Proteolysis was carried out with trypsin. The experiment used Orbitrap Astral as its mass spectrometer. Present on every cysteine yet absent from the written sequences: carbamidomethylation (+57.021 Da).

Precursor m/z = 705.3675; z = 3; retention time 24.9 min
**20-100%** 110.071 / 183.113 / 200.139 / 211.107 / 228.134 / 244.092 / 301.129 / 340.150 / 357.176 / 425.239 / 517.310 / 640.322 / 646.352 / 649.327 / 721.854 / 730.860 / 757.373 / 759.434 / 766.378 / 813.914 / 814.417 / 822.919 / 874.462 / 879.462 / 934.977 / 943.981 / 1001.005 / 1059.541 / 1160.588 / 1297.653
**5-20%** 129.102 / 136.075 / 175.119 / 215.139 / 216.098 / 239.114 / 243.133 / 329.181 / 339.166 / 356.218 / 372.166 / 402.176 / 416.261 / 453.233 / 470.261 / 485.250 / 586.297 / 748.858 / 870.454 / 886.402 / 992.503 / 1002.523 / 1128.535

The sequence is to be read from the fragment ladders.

A neutral mass of 2113.081 Da follows from the precursor at m/z 705.3675 with charge 3+.

y ions in order from the C-terminus, measured from water plus a proton (19.018):
y1 175.119: +156.101 = R
y3 416.261: +241.142 = a gap (could be L/I + Q, in either order)
y4 517.310: +101.049 = T
y5 646.352: +129.042 = E
y6 759.434: +113.082 = L/I
y7 874.462: +115.028 = D
y8 1002.523: +128.061 = Q
y9 1059.541: +57.018 = G
y10 1160.588: +101.047 = T
y11 1297.653: +137.065 = H
Gap from the last y ion to MH+: 816.43 = an unresolved gap

The b series goes from the N-terminus, and its starting value is a proton (1.007):
b2 228.134: +227.127 = a gap (could be A + R, or L/I + N, or Q + V, in either order)
b3 357.176: +129.042 = E
b4 470.261: +113.085 = L/I

Given the precursor mass, the b ion at 470.261 and the y ion at 1297.653 break bonds that are 347.18 apart: an unresolved gap

What the steps support is [gap 227.127]EL[gap 347.18]HTGQDLET[gap 241.142]R; they leave the rest open. Leu and Ile weigh the same, so both are written L.

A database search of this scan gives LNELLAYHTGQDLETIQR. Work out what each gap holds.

- LN: calculated 227.127, observed 227.127
- LAY: calculated 347.185, observed 347.18
- IQ: calculated 241.143, observed 241.142
The peptide's calculated mass is 2113.080 Da.

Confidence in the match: secure
Fragment assignments:
ion	m/z
H immonium	110.07
Y immonium	136.08
y1	175.12
a2	200.14
b2-NH3	211.11
TI internal	215.14
NE-CO internal	216.10
b2	228.13
HT internal	239.11
EL internal	243.13
NE internal	244.09
YH internal	301.13
a3	329.18
b3-H2O	339.17
b3-NH3	340.15
ELL internal	356.22
b3	357.18
AYH internal	372.17
YHT internal	402.18
y3	416.26
b4-NH3	453.23
b4	470.26
LAYH internal	485.25
y4	517.31
y11-H2O++	640.32
y5	646.35
y11++	649.33
y12-H2O++	721.85
y12++	730.86
y13-H2O++	757.37
y6	759.43
y13++	766.38
y14-H2O++	813.91
y14-H2O++ M+1	814.42
y14++	822.92
y15-H2O++	870.45
y7	874.46
y15++	879.46
y16-H2O++	934.98
y16++	943.98
y17++	1001.01
y8	1002.52
y9	1059.54
y10	1160.59
y11	1297.65